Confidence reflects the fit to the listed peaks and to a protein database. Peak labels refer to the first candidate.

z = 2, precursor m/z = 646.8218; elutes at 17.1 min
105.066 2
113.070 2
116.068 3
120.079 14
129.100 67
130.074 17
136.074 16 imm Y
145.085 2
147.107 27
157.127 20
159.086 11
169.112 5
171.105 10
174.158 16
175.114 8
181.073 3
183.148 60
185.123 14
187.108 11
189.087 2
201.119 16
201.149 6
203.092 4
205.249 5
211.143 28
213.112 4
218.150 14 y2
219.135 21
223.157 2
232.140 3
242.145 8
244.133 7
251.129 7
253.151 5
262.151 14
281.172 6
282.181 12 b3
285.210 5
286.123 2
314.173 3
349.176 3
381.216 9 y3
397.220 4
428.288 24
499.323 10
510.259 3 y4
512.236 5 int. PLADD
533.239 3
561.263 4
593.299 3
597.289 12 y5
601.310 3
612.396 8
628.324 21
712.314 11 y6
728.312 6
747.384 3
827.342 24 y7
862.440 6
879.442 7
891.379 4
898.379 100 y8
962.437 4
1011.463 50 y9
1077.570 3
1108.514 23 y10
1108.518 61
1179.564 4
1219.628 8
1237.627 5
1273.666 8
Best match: LAPLADDSEYAK
ID confidence: high
Monoisotopic mass: 1291.6296 Da | Error: -0.4 ppm | Backbone bonds with an ion: 9 of 11 | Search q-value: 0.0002

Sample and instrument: The proteins underwent trypsin digestion.